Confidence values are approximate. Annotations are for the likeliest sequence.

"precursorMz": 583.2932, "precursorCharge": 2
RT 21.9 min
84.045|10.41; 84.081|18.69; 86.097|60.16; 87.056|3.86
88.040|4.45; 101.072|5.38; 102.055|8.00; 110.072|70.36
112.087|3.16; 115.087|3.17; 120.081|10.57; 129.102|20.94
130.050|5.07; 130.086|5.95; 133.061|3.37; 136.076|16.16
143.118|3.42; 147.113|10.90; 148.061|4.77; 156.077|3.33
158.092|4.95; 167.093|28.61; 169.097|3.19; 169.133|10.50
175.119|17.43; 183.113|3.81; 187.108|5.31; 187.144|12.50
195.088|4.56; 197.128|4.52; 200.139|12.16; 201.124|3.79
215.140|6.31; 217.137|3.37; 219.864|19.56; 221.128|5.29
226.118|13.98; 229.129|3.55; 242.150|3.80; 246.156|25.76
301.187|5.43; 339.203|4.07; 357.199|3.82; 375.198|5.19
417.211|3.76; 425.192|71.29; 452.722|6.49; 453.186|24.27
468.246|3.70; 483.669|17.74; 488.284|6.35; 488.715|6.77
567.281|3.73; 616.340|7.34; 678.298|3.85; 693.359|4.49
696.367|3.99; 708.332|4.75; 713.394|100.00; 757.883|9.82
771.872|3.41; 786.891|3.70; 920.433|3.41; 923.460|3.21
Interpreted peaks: 175.119 y1, 246.156 y2, 375.198 y3, 488.284 y4, 616.340 y5, 713.394 y6, 357.199 y6++, 453.186 b4, 678.298 b6, 920.433 b8, 158.092 y1-NH3, 229.129 y2-NH3, 696.367 y6-NH3, 84.045 a1, 425.192 a4, 167.093 int(GH-CO), 195.088 int(GH), 226.118 int(PQ), 242.150 int(QI), 339.203 int(PQI), 468.246 int(PQIE), 86.097 immonium L/I, 101.072 immonium Q, 102.055 immonium E, 110.072 immonium H, 112.087 immonium R-NH3, 120.081 immonium F
Possible sequences:
1) [-17.0265]-QFGHPQIEAR (firm, 99%)
Observed mass: 1164.572 Da

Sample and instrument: The protease used was trypsin. Spectra were acquired by HCD fragmentation; the instrument was Q Exactive HF.